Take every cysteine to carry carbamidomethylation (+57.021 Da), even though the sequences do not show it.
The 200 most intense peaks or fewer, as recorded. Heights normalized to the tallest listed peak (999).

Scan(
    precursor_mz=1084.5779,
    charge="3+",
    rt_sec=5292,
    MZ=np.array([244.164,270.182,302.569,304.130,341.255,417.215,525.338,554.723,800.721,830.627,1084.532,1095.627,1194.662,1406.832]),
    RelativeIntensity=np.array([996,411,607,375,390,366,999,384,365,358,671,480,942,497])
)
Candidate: VLGVM(+15.99)ALLDEEETDWKVIVIDINDPLAPK
Confidence: uncertain
Observed mass: 3250.712 Da
Assignments:
| m/z | ion |
|---|---|
| 244.164 | y2 |
| 270.182 | b3 |
| 304.130 | internal-GVM(+15.99) |
| 341.255 | internal-KVI |
| 417.215 | internal-LGVM(+15.99) |
| 525.338 | y5 |
| 1194.662 | y11 |
| 1406.832 | y13 |

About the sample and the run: Taxon: Aspergillus brasiliensis CBS 101740. Recorded for this sample: strain: CBS 101740; material: conidia; treatment: untreated control; dose: 0 J/cm2. Protein cleavage by trypsin. MS instrument: Q Exactive HF.